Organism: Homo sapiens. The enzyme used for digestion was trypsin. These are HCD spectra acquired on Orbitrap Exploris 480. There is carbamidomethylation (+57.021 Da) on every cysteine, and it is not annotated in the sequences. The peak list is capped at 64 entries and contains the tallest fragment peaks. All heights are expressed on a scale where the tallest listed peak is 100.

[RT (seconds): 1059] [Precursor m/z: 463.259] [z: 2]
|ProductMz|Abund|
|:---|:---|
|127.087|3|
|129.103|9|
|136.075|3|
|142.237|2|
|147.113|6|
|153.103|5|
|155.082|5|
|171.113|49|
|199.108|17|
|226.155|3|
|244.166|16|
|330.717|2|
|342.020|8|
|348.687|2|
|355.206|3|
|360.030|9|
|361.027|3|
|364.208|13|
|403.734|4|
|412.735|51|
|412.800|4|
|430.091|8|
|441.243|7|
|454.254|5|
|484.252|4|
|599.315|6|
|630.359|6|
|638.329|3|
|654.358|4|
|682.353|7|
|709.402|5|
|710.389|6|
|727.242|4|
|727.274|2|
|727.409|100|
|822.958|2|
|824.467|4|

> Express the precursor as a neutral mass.
Mass (neutral) 924.503 Da, computed as (m/z − 1.00728) × 2.

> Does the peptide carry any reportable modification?
None to report.

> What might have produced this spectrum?
TPPTREPK
Confidence: confident, 99%

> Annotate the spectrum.
- 147.11: y1
- 244.17: y2
- 630.36: y5
- 727.41: y6
- 364.21: y6^2
- 824.47: y7
- 412.74: y7^2
- 199.11: b2
- 682.35: b6
- 129.10: y1-H2O
- 226.16: y2-H2O
- 709.40: y6-H2O
- 710.39: y6-NH3
- 355.21: y6-H2O^2
- 403.73: y7-H2O^2
- 171.11: a2
- 654.36: a6
- 454.25: parent-H2O^2
- 484.25: PTRE internal

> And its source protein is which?
Microtubule-associated protein tau (MAPT, P10636), residues 534 to 541.